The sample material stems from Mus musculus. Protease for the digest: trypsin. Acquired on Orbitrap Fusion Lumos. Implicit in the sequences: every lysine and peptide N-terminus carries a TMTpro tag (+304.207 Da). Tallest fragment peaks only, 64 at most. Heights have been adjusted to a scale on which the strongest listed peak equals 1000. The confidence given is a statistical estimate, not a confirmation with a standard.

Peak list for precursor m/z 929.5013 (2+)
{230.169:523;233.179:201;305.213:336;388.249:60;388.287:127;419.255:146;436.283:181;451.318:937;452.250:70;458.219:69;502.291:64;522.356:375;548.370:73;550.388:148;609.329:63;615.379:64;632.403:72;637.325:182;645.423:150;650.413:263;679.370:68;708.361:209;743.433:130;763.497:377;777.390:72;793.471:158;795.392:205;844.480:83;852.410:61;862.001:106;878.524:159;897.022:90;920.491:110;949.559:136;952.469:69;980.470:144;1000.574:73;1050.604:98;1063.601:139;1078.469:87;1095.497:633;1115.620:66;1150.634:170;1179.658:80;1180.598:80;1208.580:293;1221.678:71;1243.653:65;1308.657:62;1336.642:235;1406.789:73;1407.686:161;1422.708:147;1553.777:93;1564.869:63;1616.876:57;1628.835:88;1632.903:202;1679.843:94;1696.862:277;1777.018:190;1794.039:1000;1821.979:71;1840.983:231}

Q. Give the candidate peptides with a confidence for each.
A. NW(diox)ASGQDLQAK
Certainty: very likely
Runners-up: none

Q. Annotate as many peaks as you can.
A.
451.318,y1
1095.497,b7
763.497,y4
522.356,y2
305.213,whole tag
1208.580,b8
650.413,y3
1336.642,b9
708.361,b3
795.392,b4
637.325,b2
1150.634,y8
1407.686,b10
878.524,y5
1422.708,y10-NH3
419.255,b1
980.470,b6
1063.601,y7
920.491,parent-H2O^2+
1078.469,b7-NH3
777.390,b4-H2O
632.403,y3-H2O
1221.678,y9
609.329,a2
852.410,b5

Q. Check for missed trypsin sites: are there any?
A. None were missed.